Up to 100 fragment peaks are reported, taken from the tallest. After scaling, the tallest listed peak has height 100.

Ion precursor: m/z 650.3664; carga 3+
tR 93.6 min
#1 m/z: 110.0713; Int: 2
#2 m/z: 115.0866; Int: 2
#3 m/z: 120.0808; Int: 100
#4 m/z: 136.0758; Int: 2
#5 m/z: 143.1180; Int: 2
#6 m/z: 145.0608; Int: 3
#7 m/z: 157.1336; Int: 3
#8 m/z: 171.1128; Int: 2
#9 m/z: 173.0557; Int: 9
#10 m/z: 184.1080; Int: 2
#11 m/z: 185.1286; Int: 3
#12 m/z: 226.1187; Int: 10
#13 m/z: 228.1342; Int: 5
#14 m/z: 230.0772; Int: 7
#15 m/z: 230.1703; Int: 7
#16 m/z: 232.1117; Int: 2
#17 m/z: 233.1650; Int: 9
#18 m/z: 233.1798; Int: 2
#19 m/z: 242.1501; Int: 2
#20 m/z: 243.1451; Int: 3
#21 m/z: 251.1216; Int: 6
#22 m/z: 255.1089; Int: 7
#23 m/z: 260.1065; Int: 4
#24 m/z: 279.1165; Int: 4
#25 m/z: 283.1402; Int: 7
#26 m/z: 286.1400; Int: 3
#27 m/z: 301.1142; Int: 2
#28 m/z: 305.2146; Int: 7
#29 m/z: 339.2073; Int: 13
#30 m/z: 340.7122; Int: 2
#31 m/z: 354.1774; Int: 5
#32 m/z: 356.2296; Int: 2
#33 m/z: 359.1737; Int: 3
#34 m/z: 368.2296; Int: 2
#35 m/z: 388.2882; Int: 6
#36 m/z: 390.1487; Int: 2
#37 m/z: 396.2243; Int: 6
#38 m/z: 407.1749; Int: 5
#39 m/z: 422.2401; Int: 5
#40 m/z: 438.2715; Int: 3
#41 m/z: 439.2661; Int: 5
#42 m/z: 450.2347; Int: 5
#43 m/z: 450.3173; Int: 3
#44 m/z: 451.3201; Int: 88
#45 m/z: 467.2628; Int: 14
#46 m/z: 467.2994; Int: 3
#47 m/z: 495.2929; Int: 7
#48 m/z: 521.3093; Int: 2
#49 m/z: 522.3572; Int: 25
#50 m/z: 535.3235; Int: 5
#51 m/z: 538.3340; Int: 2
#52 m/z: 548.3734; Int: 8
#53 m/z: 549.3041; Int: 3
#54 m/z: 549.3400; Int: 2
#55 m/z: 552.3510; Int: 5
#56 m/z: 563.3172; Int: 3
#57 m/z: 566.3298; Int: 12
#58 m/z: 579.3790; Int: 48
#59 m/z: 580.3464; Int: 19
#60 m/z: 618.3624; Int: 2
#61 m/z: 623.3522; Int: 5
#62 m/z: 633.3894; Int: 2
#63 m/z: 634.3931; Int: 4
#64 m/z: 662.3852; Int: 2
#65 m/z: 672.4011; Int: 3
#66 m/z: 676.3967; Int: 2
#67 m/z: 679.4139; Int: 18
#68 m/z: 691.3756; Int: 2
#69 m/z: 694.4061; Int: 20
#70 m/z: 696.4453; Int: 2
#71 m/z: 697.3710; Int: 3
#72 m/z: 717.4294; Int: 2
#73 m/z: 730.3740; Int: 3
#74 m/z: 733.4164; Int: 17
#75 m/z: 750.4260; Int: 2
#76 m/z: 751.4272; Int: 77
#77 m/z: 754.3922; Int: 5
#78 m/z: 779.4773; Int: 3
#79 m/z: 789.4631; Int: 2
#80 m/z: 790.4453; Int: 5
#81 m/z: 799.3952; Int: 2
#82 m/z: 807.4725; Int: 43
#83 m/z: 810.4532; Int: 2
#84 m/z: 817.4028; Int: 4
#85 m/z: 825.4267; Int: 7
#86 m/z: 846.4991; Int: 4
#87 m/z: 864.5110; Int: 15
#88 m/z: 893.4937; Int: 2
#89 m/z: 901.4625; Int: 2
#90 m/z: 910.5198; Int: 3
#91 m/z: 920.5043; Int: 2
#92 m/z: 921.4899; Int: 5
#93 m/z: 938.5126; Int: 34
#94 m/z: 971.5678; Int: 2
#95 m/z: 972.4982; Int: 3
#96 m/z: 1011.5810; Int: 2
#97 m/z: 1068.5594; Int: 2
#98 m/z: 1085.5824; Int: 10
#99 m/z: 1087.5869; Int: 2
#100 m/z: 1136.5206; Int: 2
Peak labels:
y1	451.3201
y2	522.3572
y3	579.3790
y4	694.4061
y5	751.4272
y6	864.5110
y7	1011.5810
b2	185.1286
b3	242.1501
b5	467.2628
b6	580.3464
b7	679.4139
b8	807.4725
b9	938.5126
b10	1085.5824
y4-H2O	676.3967
y5-H2O	733.4164
y6-H2O	846.4991
b5-NH3	450.2347
b6-NH3	563.3172
b7-NH3	662.3852
b8-H2O	789.4631
b8-NH3	790.4453
b9-H2O	920.5043
b9-NH3	921.4899
b10-NH3	1068.5594
a2	157.1336
a5	439.2661
a6	552.3510
a8	779.4773
a9	910.5198
int IG-CO	143.1180
int GD-CO	145.0608
int IG	171.1128
int GD	173.0557
int PQ	226.1187
int VQ	228.1342
int GDG	230.0772
int QM-CO	232.1117
int MF-CO	251.1216
int QM	260.1065
int MF	279.1165
int GPQ	283.1402
int IGD	286.1400
int GDGA	301.1142
int AGPQ	354.1774
int VQM	359.1737
int GPQL	396.2243
int QMF	407.1749
int PQLV	438.2715
int PQLVQ	566.3298
int PQLVQM	697.3710
imm. F	120.0808
whole tag	305.2146
Best match: LAGPQLVQMFIGDGAK[TMTpro]
Posterior probability: 99%
Modified residues: a TMTpro tag on K16
Formula: C82[13C]7H146N20[15N]2O24S
Precursor error: -0.1 ppm
Cleavages seen: 13 of 15
Precursor neutral mass: 1948.077 Da
Stretches of unproven order: L1-A2, P4-Q5

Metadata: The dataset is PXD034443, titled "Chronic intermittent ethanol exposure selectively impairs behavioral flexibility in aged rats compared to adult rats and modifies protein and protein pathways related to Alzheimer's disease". Sample origin: Rattus norvegicus. Recorded for this sample: material: hippocampus; time: young adult (8 weeks old at start); tmt mix: ethanol gavage and water gavage rats; fraction: 13. Protease used: trypsin. Instrument used: Q Exactive HF.